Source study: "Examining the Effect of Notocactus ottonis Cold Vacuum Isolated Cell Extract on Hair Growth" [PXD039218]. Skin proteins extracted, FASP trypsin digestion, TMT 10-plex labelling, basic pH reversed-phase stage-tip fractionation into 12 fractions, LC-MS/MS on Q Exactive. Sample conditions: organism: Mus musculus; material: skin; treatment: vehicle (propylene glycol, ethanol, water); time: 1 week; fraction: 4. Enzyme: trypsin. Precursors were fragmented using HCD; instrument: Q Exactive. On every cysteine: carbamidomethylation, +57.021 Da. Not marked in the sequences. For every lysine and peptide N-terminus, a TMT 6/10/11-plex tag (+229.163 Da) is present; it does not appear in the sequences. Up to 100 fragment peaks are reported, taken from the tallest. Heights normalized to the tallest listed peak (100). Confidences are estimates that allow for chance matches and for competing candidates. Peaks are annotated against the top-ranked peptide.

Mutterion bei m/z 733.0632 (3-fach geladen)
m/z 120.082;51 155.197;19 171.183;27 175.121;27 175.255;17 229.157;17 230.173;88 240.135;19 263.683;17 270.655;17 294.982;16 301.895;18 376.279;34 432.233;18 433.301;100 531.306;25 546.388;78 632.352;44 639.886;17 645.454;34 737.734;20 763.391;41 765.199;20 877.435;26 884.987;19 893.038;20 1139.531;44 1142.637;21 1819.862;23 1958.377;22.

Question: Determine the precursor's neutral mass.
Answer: First m/z − 1.00728, then × 3: 2196.168 Da.

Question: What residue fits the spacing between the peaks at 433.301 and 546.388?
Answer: Peak-to-peak difference 113.087; matches leucine or isoleucine (L/I), residue mass 113.084.

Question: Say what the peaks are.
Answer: 376.279 [y1+], 433.301 [y2+], 546.388 [y3+], 645.454 [y4+], 432.233 [b2+], 531.306 [b3+], 632.352 [b4+], 763.391 [b5+], 877.435 [b6+], 1139.531 [b8+], 120.082 [Imm-F], 230.173 [cleaved tag]

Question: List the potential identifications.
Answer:
- SDVTMNFDVENAVLGK (confident)

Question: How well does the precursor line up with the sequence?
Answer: m/z calculated: 733.0573. Resulting error: +8.0 ppm.

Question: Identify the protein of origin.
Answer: Coagulation factor XIII A chain (F13a1, Q8BH61, Mus musculus), residues 517 to 532.

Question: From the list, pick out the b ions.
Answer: b2, b3, b4, b5, b6 and b8.

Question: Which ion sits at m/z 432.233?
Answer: That's b2+ at m/z 432.233, in other words the first 2 residues (SD), charge 1+.